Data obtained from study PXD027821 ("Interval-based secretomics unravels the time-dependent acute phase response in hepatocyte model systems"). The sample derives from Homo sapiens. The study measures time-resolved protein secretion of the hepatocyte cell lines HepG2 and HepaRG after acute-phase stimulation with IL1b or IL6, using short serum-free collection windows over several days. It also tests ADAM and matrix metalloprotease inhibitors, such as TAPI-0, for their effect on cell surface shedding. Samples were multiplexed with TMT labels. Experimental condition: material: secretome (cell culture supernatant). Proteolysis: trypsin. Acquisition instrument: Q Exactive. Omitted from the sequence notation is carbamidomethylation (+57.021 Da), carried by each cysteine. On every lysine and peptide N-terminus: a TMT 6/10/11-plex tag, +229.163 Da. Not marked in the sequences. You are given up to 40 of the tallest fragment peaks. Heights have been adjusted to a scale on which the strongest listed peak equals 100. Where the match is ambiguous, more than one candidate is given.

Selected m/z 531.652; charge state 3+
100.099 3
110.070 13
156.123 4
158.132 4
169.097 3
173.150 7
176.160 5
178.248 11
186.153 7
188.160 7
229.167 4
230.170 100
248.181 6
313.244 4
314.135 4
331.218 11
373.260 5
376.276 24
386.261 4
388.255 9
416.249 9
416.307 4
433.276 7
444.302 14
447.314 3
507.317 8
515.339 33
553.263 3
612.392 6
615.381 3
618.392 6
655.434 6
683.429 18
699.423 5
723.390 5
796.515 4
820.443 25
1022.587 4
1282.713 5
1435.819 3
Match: WKPSEMK (very high, 99%)
Modifications: only the fixed ones | Explained intensity: 44% | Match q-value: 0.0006 | Organism: Homo sapiens | Measured neutral mass: 1591.934 Da | Residues the ladder does not order: S4-E5
Ion assignments:
230.170,whole tag
376.276,y1
388.255,a1
416.249,b1
507.317,y2
723.390,y4
820.443,y5